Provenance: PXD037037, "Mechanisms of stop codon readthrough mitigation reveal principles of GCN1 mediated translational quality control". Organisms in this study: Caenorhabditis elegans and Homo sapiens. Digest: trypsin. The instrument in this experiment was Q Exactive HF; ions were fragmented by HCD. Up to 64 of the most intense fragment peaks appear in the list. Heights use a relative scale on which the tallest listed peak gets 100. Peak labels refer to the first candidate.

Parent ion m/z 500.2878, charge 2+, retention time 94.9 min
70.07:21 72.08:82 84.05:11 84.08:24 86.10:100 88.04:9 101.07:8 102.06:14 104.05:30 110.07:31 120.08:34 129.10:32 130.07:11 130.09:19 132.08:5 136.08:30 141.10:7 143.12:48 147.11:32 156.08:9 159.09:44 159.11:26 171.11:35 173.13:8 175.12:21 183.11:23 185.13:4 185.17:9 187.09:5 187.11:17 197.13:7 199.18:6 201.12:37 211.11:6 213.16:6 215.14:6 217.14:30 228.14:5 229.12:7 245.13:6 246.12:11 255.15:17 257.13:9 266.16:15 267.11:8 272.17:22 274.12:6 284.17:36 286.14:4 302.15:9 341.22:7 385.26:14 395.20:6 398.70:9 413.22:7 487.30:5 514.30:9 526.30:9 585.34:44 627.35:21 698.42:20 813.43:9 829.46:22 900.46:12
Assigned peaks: 86.10 imm L/I | 72.08 imm V | 143.12 a2 | 585.34 y5 | 171.11 b2 | 104.05 imm M | 217.14 internal MI-CO | 272.17 y2 | 829.46 y7 | 175.12 y1 | 70.07 imm P | 698.42 y6 | 255.15 y2-NH3 | 102.06 imm E | 385.26 y3 | 84.05 imm E-H2O | 514.30 y4 | 302.15 b3 | 245.13 internal MI | 185.13 internal IA
ID: AVMIAEIPR
Reliability: confident, 99%
Modified residues: none
Precursor error: +2.8 ppm
Intensity explained: 47%
Backbone bonds with an ion: 7 of 8
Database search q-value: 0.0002
Measured neutral mass: 998.561 Da
Order not fixed by the main ion series: A1-V2